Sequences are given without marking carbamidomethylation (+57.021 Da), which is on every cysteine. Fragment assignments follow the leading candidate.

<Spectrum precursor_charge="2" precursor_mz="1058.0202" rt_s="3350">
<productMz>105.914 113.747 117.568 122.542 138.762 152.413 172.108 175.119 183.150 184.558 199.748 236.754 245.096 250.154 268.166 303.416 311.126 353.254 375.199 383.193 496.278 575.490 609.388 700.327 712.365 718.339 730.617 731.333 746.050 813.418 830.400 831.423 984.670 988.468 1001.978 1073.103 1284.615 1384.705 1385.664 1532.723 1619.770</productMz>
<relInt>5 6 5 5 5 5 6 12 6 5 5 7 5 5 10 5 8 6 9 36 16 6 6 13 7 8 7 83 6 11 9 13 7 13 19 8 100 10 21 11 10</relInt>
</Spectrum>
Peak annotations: 175.119 [y1 +R], 375.199 [y3 +AE], 731.333 [y7], 830.400 [y8 +V], 988.468 [y10 +SA], 1284.615 [y13 +PQA], 1385.664 [y14 +T], 1532.723 [y15 +F], 1619.770 [y16 +S], 268.166 [b3 +LPG], 496.278 [b5 +LD], 831.423 [b8 +SFT], 1384.705 [b14], 250.154 [b3-H2O], 712.365 [b7-H2O], 813.418 [b8-H2O], 183.150 [a2], 383.193 [PGLD internal]
Proposed peptide: LPGLDSFTPQASAVPGSDAER
Conf.: confident, 98%
Runners-up: none
Modified residues: none; Chemical formula: C91H143N25O33; Monoisotopic mass: 2114.0280 Da; Mass error: -1.0 ppm; Share of listed intensity explained: 71%; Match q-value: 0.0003; Taxon: Mycobacterium tuberculosis; Observed mass: 2114.026 Da; Residues the ladder does not order: L1-G3, L4-D5, P9-A11, S12-A13, P15-D18, A19-E20

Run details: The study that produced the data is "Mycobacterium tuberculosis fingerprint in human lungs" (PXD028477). Species in the dataset: Homo sapiens and Mycobacterium tuberculosis H37Rv. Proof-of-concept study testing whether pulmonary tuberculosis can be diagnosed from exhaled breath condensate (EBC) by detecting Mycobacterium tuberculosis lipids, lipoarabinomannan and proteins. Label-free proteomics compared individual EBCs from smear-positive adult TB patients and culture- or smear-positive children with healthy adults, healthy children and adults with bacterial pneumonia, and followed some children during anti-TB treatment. Experimental condition: material: exhaled breath condensate; extract: total protein, trypsin digest. Cleavage enzyme: trypsin. Recorded on Q Exactive HF-X.